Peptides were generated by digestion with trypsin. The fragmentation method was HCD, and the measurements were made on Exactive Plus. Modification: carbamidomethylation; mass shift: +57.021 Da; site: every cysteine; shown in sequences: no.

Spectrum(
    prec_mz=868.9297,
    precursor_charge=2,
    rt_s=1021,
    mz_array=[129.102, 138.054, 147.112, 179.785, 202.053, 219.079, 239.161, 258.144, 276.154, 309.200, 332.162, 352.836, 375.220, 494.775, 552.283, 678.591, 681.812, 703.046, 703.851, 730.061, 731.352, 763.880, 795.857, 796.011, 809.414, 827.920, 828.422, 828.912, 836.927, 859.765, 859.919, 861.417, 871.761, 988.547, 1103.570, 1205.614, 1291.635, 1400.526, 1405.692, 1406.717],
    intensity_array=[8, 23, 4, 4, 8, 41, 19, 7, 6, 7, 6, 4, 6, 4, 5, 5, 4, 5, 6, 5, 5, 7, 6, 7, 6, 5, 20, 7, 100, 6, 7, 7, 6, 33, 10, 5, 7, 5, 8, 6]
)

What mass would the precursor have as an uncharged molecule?
With 1.00728 as the proton mass, (m/z − 1.00728) × 2 = 1735.845 Da.

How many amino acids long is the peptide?
The peptide has 15 residues.

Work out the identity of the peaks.
147.11 (y1+ +K) | 276.15 (y2+ +E) | 375.22 (y3+ +V) | 988.55 (y8+) | 494.78 (y8++) | 1103.57 (y9+ +N[+0.9840]) | 552.28 (y9++) | 1291.64 (y11+ +ST) | 1405.69 (y12+ +N) | 219.08 (b2+ +AM[+15.9949]) | 332.16 (b3+ +I) | 681.81 (b12++) | 731.35 (b13++ +V) | 129.10 (y1-H2O+) | 258.14 (y2-H2O+) | 836.93 (precursor-CH4SO++) | 859.92 (precursor-H2O++)

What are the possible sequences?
{"AM[+15.9949]INSTN[+0.9840]AEREKVEK": "99%"}

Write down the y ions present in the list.
y1, y2, y3, y8, y9, y11 and y12.

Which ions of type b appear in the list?
b2, b3, b12 and b13.